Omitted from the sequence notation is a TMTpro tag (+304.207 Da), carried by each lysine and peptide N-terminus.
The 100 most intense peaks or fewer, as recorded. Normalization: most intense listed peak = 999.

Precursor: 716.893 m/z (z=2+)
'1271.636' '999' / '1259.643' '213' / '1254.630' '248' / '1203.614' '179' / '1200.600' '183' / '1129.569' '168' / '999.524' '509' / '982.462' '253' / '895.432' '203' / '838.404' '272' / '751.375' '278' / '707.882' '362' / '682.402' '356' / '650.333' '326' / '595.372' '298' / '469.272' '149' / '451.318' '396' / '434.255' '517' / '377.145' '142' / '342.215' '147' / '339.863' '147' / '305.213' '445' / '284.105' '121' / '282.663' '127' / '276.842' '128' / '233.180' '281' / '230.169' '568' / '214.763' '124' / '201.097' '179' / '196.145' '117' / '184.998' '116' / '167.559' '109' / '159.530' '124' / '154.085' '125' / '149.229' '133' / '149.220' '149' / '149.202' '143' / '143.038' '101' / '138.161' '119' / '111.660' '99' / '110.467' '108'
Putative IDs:
#1 ESETSGSK | 0.99
Share of listed intensity explained: 43% | Bonds covered: 6 of 7 | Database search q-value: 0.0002 | Source protein: Rho GTPase-activating protein 21 (Arhgap21, Q6DFV3) | Location: 1455-1462 | Observed mass: 1431.771 Da | Order taken from the database: S2-E3
Peak annotations:
cleaved tag 305.213
b1 434.255
y1 451.318
y3 595.372
b3 650.333
y4 682.402
parent-H2O++ 707.882
b4 751.375
b5 838.404
b6 895.432
b7 982.462
y7 999.524

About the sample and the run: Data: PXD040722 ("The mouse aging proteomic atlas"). Species of origin: Mus musculus. Recorded for this sample: strain: C57BL/6J; genotype: wild type; mixed in run: ages 6, 15, 24 and 30 months. Proteins were subjected to digestion with trypsin. Acquired on Orbitrap Fusion Lumos.